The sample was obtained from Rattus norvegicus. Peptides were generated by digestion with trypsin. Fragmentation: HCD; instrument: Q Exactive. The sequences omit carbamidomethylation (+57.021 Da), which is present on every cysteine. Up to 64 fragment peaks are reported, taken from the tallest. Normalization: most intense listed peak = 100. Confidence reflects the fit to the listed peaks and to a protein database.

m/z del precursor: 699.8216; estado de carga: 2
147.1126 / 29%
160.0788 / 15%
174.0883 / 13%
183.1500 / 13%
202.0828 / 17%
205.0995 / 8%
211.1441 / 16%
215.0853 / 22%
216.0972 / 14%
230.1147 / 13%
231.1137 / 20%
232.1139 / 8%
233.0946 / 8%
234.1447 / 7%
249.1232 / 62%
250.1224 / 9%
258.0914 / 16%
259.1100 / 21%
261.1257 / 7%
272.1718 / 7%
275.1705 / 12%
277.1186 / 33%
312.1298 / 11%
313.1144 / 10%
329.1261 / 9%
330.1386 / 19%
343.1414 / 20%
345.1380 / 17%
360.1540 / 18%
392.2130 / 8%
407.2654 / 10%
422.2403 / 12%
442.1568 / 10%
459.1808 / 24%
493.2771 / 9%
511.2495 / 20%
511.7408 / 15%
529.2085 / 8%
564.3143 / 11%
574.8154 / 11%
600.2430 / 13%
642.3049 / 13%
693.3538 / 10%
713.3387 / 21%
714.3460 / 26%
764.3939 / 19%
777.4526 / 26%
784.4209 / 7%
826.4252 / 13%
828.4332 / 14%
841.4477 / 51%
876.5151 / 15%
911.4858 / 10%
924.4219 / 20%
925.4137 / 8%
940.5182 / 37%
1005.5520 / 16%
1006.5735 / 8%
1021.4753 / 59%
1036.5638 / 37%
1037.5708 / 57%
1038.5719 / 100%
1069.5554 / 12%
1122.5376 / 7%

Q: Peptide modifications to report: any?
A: Yes, this peptide has deamidation on Q7.

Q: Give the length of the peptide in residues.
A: Residue count: 12.

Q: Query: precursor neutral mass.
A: The calculation (m/z − 1.00728) × 2 returns 1397.629 Da.

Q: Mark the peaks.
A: 147.1126 = y1+ +K, 275.1705 = y2+ +Q, 422.2403 = y3+ +F, 493.2771 = y4+ +A, 564.3143 = y5+ +A, 693.3538 = y6+ +Q(deam), 764.3939 = y7+ +A, 924.4219 = y8+ +C, 1021.4753 = y9+ +P, 1122.5376 = y10+ +T, 277.1186 = b2+ +EF, 259.1100 = b2-H2O+, 360.1540 = b3-H2O+, 249.1232 = a2+, 329.1261 = internal PCA, 529.2085 = internal PCAQ(deam)A, 600.2430 = internal PCAQ(deam)AA

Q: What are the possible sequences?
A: EFTPCAQ(deam)AAFQK
Match confidence: 99%

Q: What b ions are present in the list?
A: b2.